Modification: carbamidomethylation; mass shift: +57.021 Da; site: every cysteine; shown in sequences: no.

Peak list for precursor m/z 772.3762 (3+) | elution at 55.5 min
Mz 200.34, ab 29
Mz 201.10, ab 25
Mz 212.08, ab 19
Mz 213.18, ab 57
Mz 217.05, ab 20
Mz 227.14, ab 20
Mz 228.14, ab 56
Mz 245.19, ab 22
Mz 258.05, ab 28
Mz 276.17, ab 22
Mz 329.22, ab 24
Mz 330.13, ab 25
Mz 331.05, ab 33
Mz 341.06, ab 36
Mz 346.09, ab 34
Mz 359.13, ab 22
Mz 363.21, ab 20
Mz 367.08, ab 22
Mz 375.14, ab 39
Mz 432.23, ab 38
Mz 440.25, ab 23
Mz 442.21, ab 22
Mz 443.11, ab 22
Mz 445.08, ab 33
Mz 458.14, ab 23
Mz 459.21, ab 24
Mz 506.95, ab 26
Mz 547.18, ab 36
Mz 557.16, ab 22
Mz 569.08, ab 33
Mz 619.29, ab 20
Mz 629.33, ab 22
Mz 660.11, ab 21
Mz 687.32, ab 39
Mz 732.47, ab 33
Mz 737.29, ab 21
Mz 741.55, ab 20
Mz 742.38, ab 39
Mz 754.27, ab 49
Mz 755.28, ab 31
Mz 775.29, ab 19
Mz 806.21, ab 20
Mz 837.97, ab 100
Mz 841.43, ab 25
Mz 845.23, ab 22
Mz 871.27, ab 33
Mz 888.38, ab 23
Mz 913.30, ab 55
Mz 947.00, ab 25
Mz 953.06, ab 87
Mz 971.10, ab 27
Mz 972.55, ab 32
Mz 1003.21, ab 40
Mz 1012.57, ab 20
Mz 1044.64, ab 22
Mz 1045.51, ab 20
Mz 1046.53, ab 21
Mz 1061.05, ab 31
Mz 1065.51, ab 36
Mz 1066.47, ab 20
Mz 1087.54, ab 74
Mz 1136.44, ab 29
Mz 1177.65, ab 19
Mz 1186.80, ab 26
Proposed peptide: NLFSLEEM[Oxidation]QAAGYIYHSIGR (very strong, 99%)
Formula: C103H155N27O32S; Matched intensity: 22%; Bonds covered: 8 of 19; From protein: UDP-glucose 6-dehydrogenase TuaD (tuaD, O32271); Taxon: Bacillus subtilis; Observed mass: 2314.107 Da; Residues the ladder does not order: N1-L2, S4-L5, E7-A10, G12-I14, Y15-H16, S17-R20
Labelled peaks: {"432.23": "y4", "732.47": "y6", "1065.51": "y9", "1136.44": "y10", "569.08": "y10^2", "806.21": "y14^2", "871.27": "y15^2", "971.10": "y17^2", "1044.64": "y18^2", "228.14": "b2", "375.14": "b3", "687.32": "b6-NH3", "1066.47": "y9 M+1"}

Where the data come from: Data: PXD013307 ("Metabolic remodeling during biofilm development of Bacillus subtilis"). The specimen is from Bacillus subtilis subsp. subtilis NCIB 3610 = ATCC 6051 = DSM 10. Recorded for this sample: strain: NCIB 3610; material: pellicle biofilm cells; time: 32 h. The digestion used trypsin. Fragmentation by HCD. Low-resolution MS/MS; allow 0.5 m/z on fragment masses.